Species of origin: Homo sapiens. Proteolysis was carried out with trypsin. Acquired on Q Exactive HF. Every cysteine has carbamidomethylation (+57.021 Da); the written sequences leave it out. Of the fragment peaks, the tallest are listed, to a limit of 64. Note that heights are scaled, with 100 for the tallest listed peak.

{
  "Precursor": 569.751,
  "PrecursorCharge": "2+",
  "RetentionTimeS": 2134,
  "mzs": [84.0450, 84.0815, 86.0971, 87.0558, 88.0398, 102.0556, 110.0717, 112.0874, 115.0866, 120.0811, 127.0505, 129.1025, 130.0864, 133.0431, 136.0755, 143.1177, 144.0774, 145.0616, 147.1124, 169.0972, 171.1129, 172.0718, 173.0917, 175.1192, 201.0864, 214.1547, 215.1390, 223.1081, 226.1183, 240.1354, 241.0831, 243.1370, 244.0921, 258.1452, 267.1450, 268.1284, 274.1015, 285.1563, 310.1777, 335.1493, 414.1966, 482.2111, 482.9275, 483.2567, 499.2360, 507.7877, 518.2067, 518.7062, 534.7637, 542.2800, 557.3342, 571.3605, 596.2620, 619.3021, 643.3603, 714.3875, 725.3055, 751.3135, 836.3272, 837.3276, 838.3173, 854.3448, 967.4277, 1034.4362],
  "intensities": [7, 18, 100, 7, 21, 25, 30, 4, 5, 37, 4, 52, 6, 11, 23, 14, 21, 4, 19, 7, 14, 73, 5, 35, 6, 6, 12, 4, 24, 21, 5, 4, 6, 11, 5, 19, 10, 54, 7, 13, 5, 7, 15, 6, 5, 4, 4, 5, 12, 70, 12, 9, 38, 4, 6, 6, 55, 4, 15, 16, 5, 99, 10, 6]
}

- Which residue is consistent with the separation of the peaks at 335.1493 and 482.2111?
  They sit 147.0618 apart, and that matches phenylalanine (F) (residue mass 147.0684).

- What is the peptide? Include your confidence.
  NGLEENFCR (0.99)

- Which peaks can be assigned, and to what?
  y1 (175.1192) | y2 (335.1493) | y3 (482.2111) | y4 (596.2620) | y5 (725.3055) | y6 (854.3448) | y7 (967.4277) | b2 (172.0718) | b3 (285.1563) | b4 (414.1966) | y6-H2O (836.3272) | y6-NH3 (837.3276) | b3-H2O (267.1450) | b3-NH3 (268.1284) | a1 (87.0558) | a2 (144.0774) | int GL-CO (143.1177) | int GL (171.1129) | int EN (244.0921) | imm(E-H2O) (84.0450) | imm(L/I) (86.0971) | imm(E) (102.0556) | imm(R-NH3) (112.0874) | imm(F) (120.0811) | imm(C(cam)) (133.0431)

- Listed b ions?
  b2, b3 and b4.

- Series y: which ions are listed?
  y1, y2, y3, y4, y5, y6 and y7.

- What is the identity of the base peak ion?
  Ion imm(L/I) is the peak at m/z 86.0971: the immonium ion of leucine or isoleucine.

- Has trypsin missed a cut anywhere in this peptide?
  None.